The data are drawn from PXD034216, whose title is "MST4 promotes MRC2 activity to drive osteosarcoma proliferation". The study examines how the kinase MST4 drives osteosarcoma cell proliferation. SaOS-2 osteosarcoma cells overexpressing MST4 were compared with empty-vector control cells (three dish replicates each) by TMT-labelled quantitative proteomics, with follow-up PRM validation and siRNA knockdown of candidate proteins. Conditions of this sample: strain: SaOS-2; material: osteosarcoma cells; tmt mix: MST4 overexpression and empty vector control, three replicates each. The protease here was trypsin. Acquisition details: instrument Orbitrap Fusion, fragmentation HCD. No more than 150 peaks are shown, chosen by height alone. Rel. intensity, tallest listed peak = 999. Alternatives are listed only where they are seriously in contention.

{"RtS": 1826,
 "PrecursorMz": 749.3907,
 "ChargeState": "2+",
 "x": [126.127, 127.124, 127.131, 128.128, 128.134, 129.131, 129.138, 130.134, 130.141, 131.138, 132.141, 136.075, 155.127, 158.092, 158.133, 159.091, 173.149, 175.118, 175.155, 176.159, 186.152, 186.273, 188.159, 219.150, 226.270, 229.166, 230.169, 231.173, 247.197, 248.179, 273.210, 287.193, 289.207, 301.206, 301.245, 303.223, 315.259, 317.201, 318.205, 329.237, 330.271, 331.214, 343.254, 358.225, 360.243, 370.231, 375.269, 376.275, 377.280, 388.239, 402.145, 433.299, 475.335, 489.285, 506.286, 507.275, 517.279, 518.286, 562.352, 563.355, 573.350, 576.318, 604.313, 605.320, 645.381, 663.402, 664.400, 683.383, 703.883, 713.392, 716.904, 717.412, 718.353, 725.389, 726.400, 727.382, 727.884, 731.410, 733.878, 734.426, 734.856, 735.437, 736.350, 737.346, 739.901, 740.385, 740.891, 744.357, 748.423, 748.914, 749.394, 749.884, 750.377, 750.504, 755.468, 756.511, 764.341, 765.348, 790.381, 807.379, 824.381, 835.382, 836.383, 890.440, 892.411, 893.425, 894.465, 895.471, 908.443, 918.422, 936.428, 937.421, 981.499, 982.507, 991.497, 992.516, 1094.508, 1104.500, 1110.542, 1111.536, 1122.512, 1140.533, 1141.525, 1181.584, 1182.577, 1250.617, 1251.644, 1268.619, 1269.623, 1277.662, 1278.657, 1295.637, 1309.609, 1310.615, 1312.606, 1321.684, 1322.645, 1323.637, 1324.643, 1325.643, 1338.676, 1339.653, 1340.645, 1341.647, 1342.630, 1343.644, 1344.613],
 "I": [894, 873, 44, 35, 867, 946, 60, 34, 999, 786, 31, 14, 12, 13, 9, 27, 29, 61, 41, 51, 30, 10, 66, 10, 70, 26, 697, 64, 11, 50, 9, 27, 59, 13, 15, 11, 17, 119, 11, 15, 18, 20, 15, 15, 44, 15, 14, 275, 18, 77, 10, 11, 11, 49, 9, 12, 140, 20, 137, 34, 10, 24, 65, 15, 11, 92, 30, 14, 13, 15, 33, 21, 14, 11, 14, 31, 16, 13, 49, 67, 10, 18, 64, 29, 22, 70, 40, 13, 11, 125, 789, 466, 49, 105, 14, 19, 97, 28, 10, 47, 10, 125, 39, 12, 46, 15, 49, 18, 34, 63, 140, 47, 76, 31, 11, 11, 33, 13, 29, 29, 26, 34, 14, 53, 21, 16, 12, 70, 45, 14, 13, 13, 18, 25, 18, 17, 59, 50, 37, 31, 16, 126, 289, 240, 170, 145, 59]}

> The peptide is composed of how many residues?
Number of residues: 9.

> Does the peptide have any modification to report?
Yes, it has a TMT 6/10/11-plex tag on the N-terminus, carbamidomethylation on C5 and a TMT 6/10/11-plex tag on K9.

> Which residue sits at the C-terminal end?
K (lysine).

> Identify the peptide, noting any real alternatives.
(+229.16)-SAESC(+57.02)ATWK(+229.16), 0.99

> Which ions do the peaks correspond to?
reporter (130.141), reporter (129.131), reporter (126.127), reporter (127.124), reporter (128.134), precursor 2+ (749.394), reporter (131.138), whole tag (230.169), y1 (376.275), b7 (936.428), b3 (517.279), y2 (562.352), b6 (835.382), b1 (317.201), b5 (764.341), y3 (663.402), b2 (388.239), y6 (981.499), precursor-H2O 2+ (740.385), y4 (734.426), b4 (604.313), a5 (736.350), whole tag M+1 (231.173), b7-H2O (918.422), reporter (129.138), a1 (289.207), y8 (1181.584), y5 (894.465), a3 (489.285), reporter (127.131), a2 (360.243), precursor-H2O 2+ M+1 (740.891), b6 M+1 (836.383), reporter (128.128), y2 M+1 (563.355), reporter (130.134), a8 (1094.508), y6 M+1 (982.507), reporter M+1 (132.141), y3 M+1 (664.400), y7 (1110.542), y7 M+1 (1111.536), b5 M+1 (765.348), imm(W) (159.091), b8 (1122.512), a4 (576.318), y8 M+1 (1182.577), b3 M+1 (518.286), y1 M+1 (377.280), y5 M+1 (895.471), b2-H2O (370.231), b4 M+1 (605.320), b8-H2O (1104.500), b1 M+1 (318.205), y3-H2O (645.381)